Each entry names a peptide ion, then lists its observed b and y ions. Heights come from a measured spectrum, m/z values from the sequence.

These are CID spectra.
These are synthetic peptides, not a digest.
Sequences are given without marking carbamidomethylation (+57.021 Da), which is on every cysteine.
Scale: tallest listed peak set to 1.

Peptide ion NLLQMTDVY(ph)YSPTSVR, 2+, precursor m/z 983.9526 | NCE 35
341.22 = 0.120 [b(3)]
361.22 = 0.040 [y(3)]
462.27 = 0.020 [y(4)]
469.28 = 0.050 [b(4)]
526.73 = 0.010 [y(8)++]
559.32 = 0.740 [y(5)]
600.32 = 0.110 [b(5)]
633.77 = 0.030 [y(10)++]
646.35 = 0.620 [y(6)]
684.30 = 0.080 [y(11)++]
701.37 = 0.120 [b(6)]
749.82 = 0.030 [y(12)++]
809.42 = 0.620 [y(7)]
813.85 = 0.200 [y(13)++]
816.39 = 0.120 [b(7)]
870.39 = 0.430 [y(14)++]
915.46 = 0.300 [b(8)]
926.93 = 0.090 [y(15)++]
1052.44 = 1.000 [y(8)]
1151.51 = 0.310 [y(9)]
1158.49 = 0.290 [b(9)]
1266.54 = 0.600 [y(10)]
1321.55 = 0.310 [b(10)]
1367.59 = 0.610 [y(11)]
1408.59 = 0.290 [b(11)]
1498.63 = 0.450 [y(12)]
1505.64 = 0.010 [b(12)]
1606.69 = 0.030 [b(13)]
1626.69 = 0.040 [y(13)]
1693.72 = 0.010 [b(14)]
1739.77 = 0.050 [y(14)]
1792.79 = 0.060 [b(15)]

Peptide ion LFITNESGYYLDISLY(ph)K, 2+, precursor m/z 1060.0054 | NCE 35
374.24 = 0.060 [b(3)]
390.14 = 0.240 [y(2)]
475.29 = 0.030 [b(4)]
503.23 = 0.160 [y(3)]
589.33 = 0.040 [b(5)]
590.26 = 1.000 [y(4)]
629.29 = 0.050 [y(9)++]
657.80 = 0.050 [y(10)++]
701.32 = 0.170 [y(11)++]
703.34 = 0.350 [y(5)]
718.38 = 0.150 [b(6)]
805.41 = 0.110 [b(7)]
818.37 = 0.650 [y(6)]
862.43 = 0.100 [b(8)]
873.39 = 0.240 [y(14)++]
929.93 = 0.550 [y(15)++]
931.45 = 0.520 [y(7)]
1003.46 = 0.210 [y(16)++]
1025.49 = 0.220 [b(9)]
1094.52 = 0.820 [y(8)]
1188.56 = 0.210 [b(10)]
1257.58 = 0.310 [y(9)]
1301.64 = 0.250 [b(11)]
1314.60 = 0.640 [y(10)]
1401.63 = 0.980 [y(11)]
1416.67 = 0.300 [b(12)]
1529.75 = 0.420 [b(13)]
1530.68 = 0.300 [y(12)]
1616.78 = 0.090 [b(14)]
1644.72 = 0.230 [y(13)]
1729.87 = 0.080 [b(15)]
1745.77 = 0.320 [y(14)]
1858.85 = 0.020 [y(15)]
1972.90 = 0.030 [b(16)]

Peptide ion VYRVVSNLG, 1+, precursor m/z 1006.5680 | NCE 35
303.17 = 0.050 [y(3)]
419.24 = 0.240 [b(3)]
489.27 = 0.020 [y(5)]
518.31 = 0.090 [b(4)]
588.34 = 0.050 [y(6)]
617.38 = 0.120 [b(5)]
704.41 = 0.100 [b(6)]
744.44 = 0.130 [y(7)]
818.45 = 0.580 [b(7)]
907.50 = 0.040 [y(8)]
931.54 = 1.000 [b(8)]

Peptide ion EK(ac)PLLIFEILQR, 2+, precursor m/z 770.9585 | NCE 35
300.16 = 0.150 [b(2)]
303.18 = 0.100 [y(2)]
397.21 = 0.010 [b(3)]
416.26 = 0.150 [y(3)]
510.29 = 0.030 [b(4)]
529.35 = 0.120 [y(4)]
619.87 = 0.010 [b(10)++]
621.38 = 0.580 [y(10)++]
623.38 = 0.120 [b(5)]
658.39 = 0.210 [y(5)]
706.44 = 0.040 [y(11)++]
736.46 = 0.120 [b(6)]
805.46 = 0.850 [y(6)]
883.53 = 0.040 [b(7)]
918.54 = 0.580 [y(7)]
1012.57 = 0.040 [b(8)]
1031.62 = 0.200 [y(8)]
1125.66 = 0.060 [b(9)]
1144.71 = 0.020 [y(9)]
1238.74 = 0.060 [b(10)]
1241.76 = 1.000 [y(10)]
1366.80 = 0.040 [b(11)]
1411.87 = 0.030 [y(11)]

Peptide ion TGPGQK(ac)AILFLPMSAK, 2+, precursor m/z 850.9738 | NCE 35
305.18 = 0.030 [y(3)]
313.15 = 0.010 [b(4)]
436.22 = 0.010 [y(4)]
441.21 = 0.030 [b(5)]
453.76 = 0.010 [y(8)++]
533.28 = 0.560 [y(5)]
545.82 = 0.010 [y(10)++]
611.31 = 0.060 [b(6)]
633.37 = 0.010 [b(12)++]
646.36 = 0.320 [y(6)]
682.35 = 0.040 [b(7)]
694.90 = 0.020 [y(12)++]
723.41 = 0.010 [y(13)++]
742.40 = 0.020 [b(14)++]
771.94 = 1.000 [y(14)++]
777.92 = 0.120 [b(15)++]
793.43 = 0.320 [y(7)]
795.44 = 0.170 [b(8)]
800.45 = 0.070 [y(15)++]
906.51 = 0.430 [y(8)]
908.52 = 0.100 [b(9)]
1019.60 = 0.230 [y(9)]
1055.59 = 0.160 [b(10)]
1090.63 = 0.370 [y(10)]
1168.67 = 0.300 [b(11)]
1260.74 = 0.170 [y(11)]
1388.80 = 0.020 [y(12)]
1396.77 = 0.010 [b(13)]
1445.82 = 0.020 [y(13)]
1483.80 = 0.020 [b(14)]
1554.83 = 0.030 [b(15)]